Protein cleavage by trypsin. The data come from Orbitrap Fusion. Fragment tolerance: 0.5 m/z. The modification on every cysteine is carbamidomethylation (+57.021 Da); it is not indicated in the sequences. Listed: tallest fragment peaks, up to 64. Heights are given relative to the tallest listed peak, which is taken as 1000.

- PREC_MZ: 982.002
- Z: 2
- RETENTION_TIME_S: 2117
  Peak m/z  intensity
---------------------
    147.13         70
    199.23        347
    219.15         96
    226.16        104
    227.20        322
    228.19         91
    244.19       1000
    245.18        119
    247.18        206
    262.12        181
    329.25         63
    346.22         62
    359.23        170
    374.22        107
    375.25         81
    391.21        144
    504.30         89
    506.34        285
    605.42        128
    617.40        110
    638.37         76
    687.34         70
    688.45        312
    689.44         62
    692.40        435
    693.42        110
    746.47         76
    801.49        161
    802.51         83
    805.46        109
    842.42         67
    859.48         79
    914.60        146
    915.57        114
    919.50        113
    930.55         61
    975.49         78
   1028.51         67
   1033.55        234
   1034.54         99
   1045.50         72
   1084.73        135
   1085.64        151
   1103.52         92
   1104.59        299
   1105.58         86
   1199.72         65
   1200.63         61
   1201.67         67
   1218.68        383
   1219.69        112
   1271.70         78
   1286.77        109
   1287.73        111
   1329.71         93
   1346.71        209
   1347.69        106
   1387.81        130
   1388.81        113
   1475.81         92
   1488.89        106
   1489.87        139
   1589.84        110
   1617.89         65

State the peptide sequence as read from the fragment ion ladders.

The precursor ion at m/z 982.002 carries charge 2+, so its neutral mass is 1961.989 Da.

y series, read from the C-terminus, starting from water plus a proton (19.018):
y1 147.13: +128.11 = K/Q
y2 244.19: +97.06 = P
y3 359.23: +115.04 = D
y4 506.34: +147.11 = F
y5 605.42: +99.08 = V
y6 692.40: +86.98 = S
y7 805.46: +113.06 = L/I
y8 919.50: +114.04 = N
y9 1033.55: +114.05 = N
y10 1104.59: +71.04 = A
y11 1218.68: +114.09 = N
y12 1346.71: +128.03 = K/Q
y13 1475.81: +129.10 = E
y14 1589.84: +114.03 = N
From: last y ion; to: whole peptide (MH+); difference: 373.16 = an unread stretch

b ions read from the N-terminal end; the starting point is a proton (1.007):
b2 227.20: +226.19 = a gap consistent with E + P, or L/I + L/I
b3 374.22: +147.02 = F
b5 617.40: +243.18 = a gap consistent with D + K/Q, or E + N, or G + W, or R + S
b7 859.48: +242.08 = a gap consistent with E + L/I, or K/Q + N
b8 930.55: +71.07 = A
b 1271.70: +341.15 = an unread stretch

These steps get as far as [226.19]FNE(K/Q)NANNLSVFDP(K/Q), leaving the gaps open. Each L may be isoleucine.

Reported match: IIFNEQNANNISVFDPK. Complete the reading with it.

II weighs 226.168, for the gap of 226.19.
The peptide's calculated mass is 1961.985 Da.

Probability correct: 99%
Peak identities:
y1 147.13
y2 244.19
y3 359.23
y4 506.34
y5 605.42
y6 692.40
y7 805.46
y8 919.50
y9 1033.55
y10 1104.59
y11 1218.68
y12 1346.71
y13 1475.81
y14 1589.84
b2 227.20
b3 374.22
b5 617.40
b7 859.48
b8 930.55
b11 1271.70
y2-H2O 226.16
y11-NH3 1201.67
y12-NH3 1329.71
b7-NH3 842.42
a2 199.23
a3 346.22
y6 iso1 693.42
y9 iso1 1034.54
y10 iso1 1105.58
y11 iso1 1219.69
y12 iso1 1347.69